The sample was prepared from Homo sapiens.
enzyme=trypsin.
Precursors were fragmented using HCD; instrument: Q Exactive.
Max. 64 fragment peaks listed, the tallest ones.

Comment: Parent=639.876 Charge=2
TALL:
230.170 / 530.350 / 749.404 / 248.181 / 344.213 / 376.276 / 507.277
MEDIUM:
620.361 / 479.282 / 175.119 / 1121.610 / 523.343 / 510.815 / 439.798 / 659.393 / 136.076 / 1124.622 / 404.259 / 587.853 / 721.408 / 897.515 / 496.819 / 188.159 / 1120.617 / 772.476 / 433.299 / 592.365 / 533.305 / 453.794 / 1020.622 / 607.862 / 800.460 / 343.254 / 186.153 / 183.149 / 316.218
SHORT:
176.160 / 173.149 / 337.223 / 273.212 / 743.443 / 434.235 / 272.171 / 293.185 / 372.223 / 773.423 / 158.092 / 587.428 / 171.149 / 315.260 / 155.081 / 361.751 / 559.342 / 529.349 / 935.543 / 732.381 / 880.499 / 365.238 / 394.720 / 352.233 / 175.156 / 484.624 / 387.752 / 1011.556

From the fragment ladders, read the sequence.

A neutral mass of 1277.737 Da follows from the precursor at m/z 639.876 with charge 2+.

y series read C-terminus first; origin at water plus a proton (19.018):
y1 376.276: +357.258 = K(+229.16)
y2 433.299: +57.023 = G
y3 530.350: +97.051 = P
y4 659.393: +129.043 = E
y5 772.476: +113.083 = L/I
y6 935.543: +163.067 = Y
What is left from the last y ion to MH+: 343.20 = N with the terminal +229.16

The b series goes from the N-terminus, and its starting value is a proton (1.007):
b1 344.213: +343.206 = N with the terminal +229.16
b2 507.277: +163.064 = Y
b3 620.361: +113.084 = L/I
b4 749.404: +129.043 = E
MH+ less water exceeds the last b ion by 511.33, corresponding to an unresolved gap

The peptide comes out as (tmt)-NYLEPGK(tmt), calculated mass 1277.739 Da. These steps cannot tell L from I.

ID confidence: confident
Peak labels:
- immonium Y, 136.076
- internal-PG, 155.081
- cleaved tag, 230.170
- a1, 316.218
- b1, 344.213
- y1, 376.276
- y2, 433.299
- a2, 479.282
- b2, 507.277
- y3, 530.350
- a3, 592.365
- b3, 620.361
- y4, 659.393
- a4, 721.408
- b4-NH3, 732.381
- b4, 749.404
- y5, 772.476
- y6, 935.543